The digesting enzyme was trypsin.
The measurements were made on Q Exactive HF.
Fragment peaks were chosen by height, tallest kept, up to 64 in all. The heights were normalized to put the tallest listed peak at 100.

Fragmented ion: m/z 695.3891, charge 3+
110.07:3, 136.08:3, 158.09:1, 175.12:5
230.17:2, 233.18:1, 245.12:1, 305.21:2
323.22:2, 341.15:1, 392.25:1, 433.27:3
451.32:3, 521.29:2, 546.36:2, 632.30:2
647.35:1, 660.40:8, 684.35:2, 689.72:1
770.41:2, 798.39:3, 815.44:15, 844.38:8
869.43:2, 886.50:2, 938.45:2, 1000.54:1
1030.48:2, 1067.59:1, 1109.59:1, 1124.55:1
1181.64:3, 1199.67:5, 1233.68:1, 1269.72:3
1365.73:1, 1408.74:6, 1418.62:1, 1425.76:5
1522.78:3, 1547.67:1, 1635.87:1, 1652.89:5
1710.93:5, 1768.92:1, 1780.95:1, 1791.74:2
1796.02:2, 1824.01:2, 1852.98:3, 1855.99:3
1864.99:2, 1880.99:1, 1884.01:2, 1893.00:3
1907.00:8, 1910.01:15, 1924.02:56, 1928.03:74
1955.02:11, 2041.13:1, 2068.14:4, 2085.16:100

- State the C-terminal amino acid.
  Arginine, R.

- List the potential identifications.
  (+304.21)-QLNPENIRPAGTGGLSR
Conf.: 99%

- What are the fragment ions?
  158.09 y1-NH3, 175.12 y1, 245.12 y2-NH3, 305.21 intact tag, 433.27 b1, 546.36 b2, 647.35 y7, 660.40 b3, 689.72 precursor-NH3+++, 815.44 y9, 886.50 b5, 1000.54 b6, 1067.59 y11-NH3, 1181.64 y12-NH3, 1269.72 b8, 1635.87 b13-NH3, 1652.89 b13, 1893.00 b16-NH3